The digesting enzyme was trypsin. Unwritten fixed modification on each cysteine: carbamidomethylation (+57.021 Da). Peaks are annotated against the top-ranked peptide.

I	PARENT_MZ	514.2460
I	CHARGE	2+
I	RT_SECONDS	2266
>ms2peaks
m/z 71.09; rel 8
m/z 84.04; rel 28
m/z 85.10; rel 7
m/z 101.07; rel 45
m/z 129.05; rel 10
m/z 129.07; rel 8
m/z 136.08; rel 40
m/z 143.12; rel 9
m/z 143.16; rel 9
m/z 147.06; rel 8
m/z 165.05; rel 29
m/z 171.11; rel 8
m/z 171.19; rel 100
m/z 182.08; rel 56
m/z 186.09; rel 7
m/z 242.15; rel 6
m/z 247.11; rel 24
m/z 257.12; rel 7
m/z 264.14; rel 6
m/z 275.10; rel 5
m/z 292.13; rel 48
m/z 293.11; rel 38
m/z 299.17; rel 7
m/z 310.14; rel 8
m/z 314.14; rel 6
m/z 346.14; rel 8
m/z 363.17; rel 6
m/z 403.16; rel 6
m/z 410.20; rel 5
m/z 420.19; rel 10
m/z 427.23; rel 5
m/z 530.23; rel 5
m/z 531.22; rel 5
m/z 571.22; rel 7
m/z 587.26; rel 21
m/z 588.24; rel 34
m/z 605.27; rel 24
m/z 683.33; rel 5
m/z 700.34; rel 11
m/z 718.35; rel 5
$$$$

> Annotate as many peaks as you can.
immonium Q-NH3 (84.04) | a1 (101.07) | int(AG) (129.07) | immonium Y (136.08) | int(GL-CO) (143.12) | int(GL) (171.11) | y1 (182.08) | int(GQ) (186.09) | int(LQ) (242.15) | int(AGQ) (257.12) | a2 (264.14) | b2-NH3 (275.10) | b2 (292.13) | y2-NH3 (293.11) | int(QGL) (299.17) | y2 (310.14) | int(AGQG) (314.14) | b3-NH3 (346.14) | b3 (363.17) | b4-NH3 (403.16) | b4 (420.19) | int(QGLQ) (427.23) | b5-H2O (530.23) | b5-NH3 (531.22) | b6-H2O (587.26) | b6-NH3 (588.24) | b6 (605.27) | b7-H2O (700.34) | b7 (718.35)

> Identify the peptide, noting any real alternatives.
1. QYAGQGLQY (near certain)

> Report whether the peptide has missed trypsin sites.
None were missed.

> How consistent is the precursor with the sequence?
Referenced to the computed m/z of 514.2458, the error is +0.4 ppm.